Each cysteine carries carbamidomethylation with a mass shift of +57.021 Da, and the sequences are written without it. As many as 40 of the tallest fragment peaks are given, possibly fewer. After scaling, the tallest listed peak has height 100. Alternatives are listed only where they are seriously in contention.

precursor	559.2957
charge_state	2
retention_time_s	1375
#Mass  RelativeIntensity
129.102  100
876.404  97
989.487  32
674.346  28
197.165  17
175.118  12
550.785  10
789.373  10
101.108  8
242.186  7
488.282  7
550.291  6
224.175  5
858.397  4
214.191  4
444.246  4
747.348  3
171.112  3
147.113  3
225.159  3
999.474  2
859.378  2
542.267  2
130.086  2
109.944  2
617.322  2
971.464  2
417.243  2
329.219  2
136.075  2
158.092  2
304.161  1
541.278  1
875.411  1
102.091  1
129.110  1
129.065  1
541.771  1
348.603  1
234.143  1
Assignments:
- 101.108: a1+
- 158.092: y1-NH3+
- 175.118: y1+
- 214.191: a2+
- 224.175: b2-H2O+
- 225.159: b2-NH3+
- 242.186: b2+
- 304.161: y2+
- 329.219: b3+
- 417.243: y3+
- 444.246: b4+
- 488.282: y4+
- 550.291: parent-H2O++
- 550.785: parent-NH3++
- 617.322: y5+
- 674.346: y6+
- 789.373: y7+
- 858.397: y8-H2O+
- 859.378: y8-NH3+
- 876.404: y8+
- 989.487: y9+
First choice: KISDGEALER
Confidence: very high, 99%
Theoretical neutral mass: 1116.5775 Da
Error: -0.6 ppm
Share of listed intensity explained: 63%
Bonds covered: 9 of 9
From protein: Uncharacterized protein (AXG93_2294s1090, A0A176WFB3)
Residues: 119-128
Protein's organism: Marchantia polymorpha
Observed mass: 1116.577 Da
Termini: one end was not made by the enzyme
Order taken from the database: none

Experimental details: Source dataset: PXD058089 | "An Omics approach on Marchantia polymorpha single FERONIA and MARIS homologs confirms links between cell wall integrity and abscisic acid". The sample comes from Marchantia polymorpha. Experimental condition: run type: fraction series; material: thallus with rhizoids; pooled conditions: Tak-1, Tak-2, Mpfer-1, Mpmri-1; extract: strong cation exchange fractionation; fraction: SCX fraction 7. Enzyme: trypsin. Which instrument and fragmentation? Q Exactive Plus and HCD.